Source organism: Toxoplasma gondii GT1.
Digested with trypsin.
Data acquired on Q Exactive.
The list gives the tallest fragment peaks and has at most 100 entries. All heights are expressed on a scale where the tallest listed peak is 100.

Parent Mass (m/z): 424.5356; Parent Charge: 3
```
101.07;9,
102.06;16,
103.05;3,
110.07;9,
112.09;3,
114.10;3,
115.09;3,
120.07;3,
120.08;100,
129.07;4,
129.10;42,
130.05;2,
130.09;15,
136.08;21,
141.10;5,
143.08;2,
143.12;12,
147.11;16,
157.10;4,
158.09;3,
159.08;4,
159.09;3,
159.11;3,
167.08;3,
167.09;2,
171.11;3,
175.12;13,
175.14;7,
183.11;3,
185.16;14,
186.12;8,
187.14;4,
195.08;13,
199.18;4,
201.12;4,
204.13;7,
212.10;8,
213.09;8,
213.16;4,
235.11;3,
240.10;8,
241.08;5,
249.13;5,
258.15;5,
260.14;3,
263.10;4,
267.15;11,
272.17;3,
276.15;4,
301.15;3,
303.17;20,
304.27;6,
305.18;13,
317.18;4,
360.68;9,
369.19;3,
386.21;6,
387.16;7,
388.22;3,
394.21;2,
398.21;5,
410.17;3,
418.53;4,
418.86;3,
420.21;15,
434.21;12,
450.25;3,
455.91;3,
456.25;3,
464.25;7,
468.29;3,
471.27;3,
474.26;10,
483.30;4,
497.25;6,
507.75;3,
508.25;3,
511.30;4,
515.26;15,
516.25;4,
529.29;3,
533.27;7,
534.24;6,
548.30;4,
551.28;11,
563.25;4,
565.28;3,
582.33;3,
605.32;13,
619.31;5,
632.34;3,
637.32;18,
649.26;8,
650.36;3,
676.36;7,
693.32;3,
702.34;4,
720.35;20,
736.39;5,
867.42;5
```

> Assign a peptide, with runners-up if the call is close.
QEFFDGKDGTK, very strong

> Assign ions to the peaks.
mz,ion
147.11,y(1)
305.18,y(3)
420.21,y(4)
548.30,y(5)
605.32,y(6)
303.17,y(6)++
720.35,y(7)
360.68,y(7)++
867.42,y(8)
434.21,y(8)++
507.75,y(9)++
129.10,y(1)-H2O
130.09,y(1)-NH3
702.34,y(7)-H2O
240.10,b(2)-H2O
241.08,b(2)-NH3
387.16,b(3)-H2O
534.24,b(4)-H2O
649.26,b(5)-H2O
101.07,a(1)
418.53,parent-H2O+++
418.86,parent-NH3+++
301.15,int(DGK)
410.17,int(FFD)
102.06,Imm-E
120.08,Imm-F
508.25,y(9)++ M+1